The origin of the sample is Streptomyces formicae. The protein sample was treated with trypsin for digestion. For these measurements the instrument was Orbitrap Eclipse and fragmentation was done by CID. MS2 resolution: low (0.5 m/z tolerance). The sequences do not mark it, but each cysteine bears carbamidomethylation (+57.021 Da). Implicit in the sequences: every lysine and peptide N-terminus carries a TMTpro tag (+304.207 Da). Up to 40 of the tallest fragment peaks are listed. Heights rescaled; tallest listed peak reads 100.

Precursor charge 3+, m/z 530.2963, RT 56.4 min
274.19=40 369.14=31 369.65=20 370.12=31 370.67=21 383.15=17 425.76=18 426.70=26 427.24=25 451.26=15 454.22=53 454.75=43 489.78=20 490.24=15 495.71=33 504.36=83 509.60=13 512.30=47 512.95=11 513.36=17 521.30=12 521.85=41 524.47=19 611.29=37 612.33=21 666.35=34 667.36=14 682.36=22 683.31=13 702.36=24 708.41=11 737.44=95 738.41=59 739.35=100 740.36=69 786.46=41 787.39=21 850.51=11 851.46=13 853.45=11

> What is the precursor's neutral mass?
Mass (neutral) 1587.867 Da, computed as (m/z − 1.00728) × 3.

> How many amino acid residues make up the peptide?
Its length is 12 residues.

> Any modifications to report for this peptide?
The answer is no.

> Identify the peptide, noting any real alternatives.
TPYAIGAVEHAR
Assignment confidence: very high

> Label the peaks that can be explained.
y7^2	370.12
y3	383.15
y8^2	426.70
b6^2	454.22
b7^2	489.78
y4	512.30
prec-H2O^3	524.47
y5	611.29
b3	666.35
b3 13C	667.36
y6	682.36
b4	737.44
b4 13C	738.41
y7	739.35
b5	850.51

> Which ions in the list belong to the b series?
b3, b4, b5, b6 and b7.

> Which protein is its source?
N-acetylmuramic acid 6-phosphate etherase (murQ, A0A291QAZ4), residues 169 to 180.

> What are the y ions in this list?
y3, y4, y5, y6, y7 and y8.

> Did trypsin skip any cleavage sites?
Missed sites: 0.